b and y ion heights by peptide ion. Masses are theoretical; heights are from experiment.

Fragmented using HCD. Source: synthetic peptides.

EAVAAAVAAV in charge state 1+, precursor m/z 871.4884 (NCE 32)
189.123 3 y2
201.087 11 b2
300.155 20 b3
371.193 24 b4
442.230 54 b5
513.267 100 b6
612.335 37 b7
683.372 15 b8
754.409 5 b9

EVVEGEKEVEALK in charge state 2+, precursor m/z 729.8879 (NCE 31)
147.113 47 y1
229.118 98 b2
260.197 26 y2
328.187 21 b3
331.234 26 y3
457.229 9 b4
460.277 13 y4
501.777 19 y9^2
514.251 2 b5
559.345 13 y5
564.775 4 b10^2
566.298 34 y10^2
600.293 4 b11^2
615.832 100 y11^2
643.293 4 b6
665.367 17 y12^2
688.388 15 y6
771.388 4 b7
816.483 17 y7
900.431 11 b8
945.525 6 y8
999.499 6 b9
1002.547 49 y9
1128.542 6 b10
1131.589 40 y10
1199.579 11 b11
1230.658 28 y11
1312.663 4 b12

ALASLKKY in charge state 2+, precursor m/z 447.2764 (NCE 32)
182.081 14 y1
185.128 87 b2
256.166 9 b3
276.181 1 y4^2
310.176 40 y2
319.697 13 y5^2
343.198 5 b4
355.216 30 y6^2
411.758 22 y7^2
438.271 34 y3
551.355 12 y4
638.387 42 y5
709.424 100 y6
712.472 4 b7
822.508 5 y7

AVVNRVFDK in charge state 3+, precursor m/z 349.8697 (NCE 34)
147.113 100 y1
171.113 39 b2
262.140 60 y2
332.692 2 y5^2
389.714 27 y6^2
409.208 25 y3
439.248 78 y7^2
488.782 7 y8^2
508.277 9 y4
664.378 14 y5
778.421 77 y6
877.489 17 y7

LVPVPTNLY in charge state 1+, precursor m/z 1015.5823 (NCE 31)
182.081 3 y1
213.160 7 b2
295.165 1 y2
310.213 11 b3
409.208 11 y3
409.281 2 b4
510.256 3 y4
607.309 100 y5
706.377 3 y6
721.424 1 b7
803.430 25 y7
902.498 1 y8

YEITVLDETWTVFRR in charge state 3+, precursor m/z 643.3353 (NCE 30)
175.119 5 y1
293.113 41 b2
483.269 3 y7^2
547.791 16 y8^2
605.304 9 y9^2
661.846 25 y10^2
711.380 28 y11^2
761.904 79 y12^2
818.446 100 y13^2
882.968 18 y14^2

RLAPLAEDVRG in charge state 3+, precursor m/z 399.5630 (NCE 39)
232.140 7 y2
270.192 9 b2
331.209 61 y3
341.230 100 b3
438.282 4 b4
446.236 12 y4
551.366 15 b5
575.278 8 y5
622.404 2 b6
646.315 12 y6
759.400 1 y7

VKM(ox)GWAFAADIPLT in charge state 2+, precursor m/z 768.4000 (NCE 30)
120.066 2 y1
228.171 3 b2
233.150 10 y2
330.202 100 y3
375.206 1 b3
443.286 3 y4
454.228 2 b8^2
547.260 14 b10^2
603.802 2 b11^2
618.307 4 b5
652.329 4 b12^2
689.344 6 b6
836.412 6 b7
907.449 5 b8
978.487 4 b9
1093.514 24 b10
1206.598 30 b11

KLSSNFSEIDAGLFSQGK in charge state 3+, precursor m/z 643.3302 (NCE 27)
147.113 22 y1
204.134 12 y2
242.186 5 b2
283.650 4 y5^2
332.193 9 y3
340.192 5 y6^2
419.225 37 y4
447.222 6 b8^2
503.764 3 b9^2
530.293 5 b5
561.277 10 b10^2
566.293 71 y5
596.796 8 b11^2
625.307 8 b12^2
677.362 18 b6
679.377 40 y6
681.849 3 b13^2
699.849 6 y13^2
736.399 100 y7
764.394 13 b7
807.436 37 y8
862.928 4 b16^2
891.439 3 b17^2
893.436 79 b8
922.463 60 y9
1006.520 17 b9
1035.547 20 y10
1121.547 19 b10
1164.589 3 y11
1249.606 25 b12

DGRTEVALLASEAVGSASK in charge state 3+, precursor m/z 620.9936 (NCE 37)
147.113 8 y1
234.145 11 y2
305.182 7 y3
365.180 8 b7^2
392.214 9 y4
421.722 7 b8^2
449.235 34 y5
478.264 6 b9^2
513.783 2 b10^2
548.304 23 y6
559.247 11 b5
619.341 27 y7
657.338 2 b13^2
658.315 17 b6
729.353 73 b7
748.384 11 y8
835.416 30 y9
842.437 100 b8
906.453 24 y10
955.521 19 b9
1019.537 5 y11
1026.558 6 b10
1113.590 2 b11

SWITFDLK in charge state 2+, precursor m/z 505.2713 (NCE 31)
147.113 10 y1
260.197 36 y2
274.119 98 b2
375.224 14 y3
387.203 3 b3
522.292 19 y4
623.340 58 y5
736.424 100 y6
922.503 2 y7